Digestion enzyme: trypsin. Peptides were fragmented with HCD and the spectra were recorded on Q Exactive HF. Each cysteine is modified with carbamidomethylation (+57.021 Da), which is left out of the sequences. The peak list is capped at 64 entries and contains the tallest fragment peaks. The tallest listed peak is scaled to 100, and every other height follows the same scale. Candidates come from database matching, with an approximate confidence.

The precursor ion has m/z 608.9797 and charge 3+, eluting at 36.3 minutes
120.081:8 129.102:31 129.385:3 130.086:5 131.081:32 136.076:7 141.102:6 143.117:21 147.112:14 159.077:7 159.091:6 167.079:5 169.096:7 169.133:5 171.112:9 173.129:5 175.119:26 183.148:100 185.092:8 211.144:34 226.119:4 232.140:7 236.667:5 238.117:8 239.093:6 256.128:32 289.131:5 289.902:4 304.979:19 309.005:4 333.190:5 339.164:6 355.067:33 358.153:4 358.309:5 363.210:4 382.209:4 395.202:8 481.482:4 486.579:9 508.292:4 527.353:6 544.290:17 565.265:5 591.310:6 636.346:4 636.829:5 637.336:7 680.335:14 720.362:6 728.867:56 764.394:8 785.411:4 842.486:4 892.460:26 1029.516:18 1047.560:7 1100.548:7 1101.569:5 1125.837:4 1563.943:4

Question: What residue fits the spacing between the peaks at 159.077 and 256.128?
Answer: They sit 97.051 apart, and that matches proline (P) (residue mass 97.053).

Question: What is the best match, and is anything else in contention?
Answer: SAPLPSATAHQQQLYGR (0.99)

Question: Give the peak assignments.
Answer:
a2+ 131.08
imm. Y 136.08
b2+ 159.08
y1+ 175.12
y2+ 232.14
b3-H2O+ 238.12
b3+ 256.13
y3+ 395.20
y4+ 508.29
y5+ 636.35
y11++ 636.83
y11++ isotope 637.34
y12++ 680.34
y13-NH3++ 720.36
y13++ 728.87
y6+ 764.39
y14++ 785.41
y7+ 892.46
y8+ 1029.52
y9+ 1100.55

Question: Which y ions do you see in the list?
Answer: y1, y2, y3, y4, y5, y6, y7, y8, y9, y11, y12, y13 and y14.

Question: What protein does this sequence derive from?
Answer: Histone acetyltransferase KAT6A (Kat6a, Q8BZ21), residues 1860 to 1876.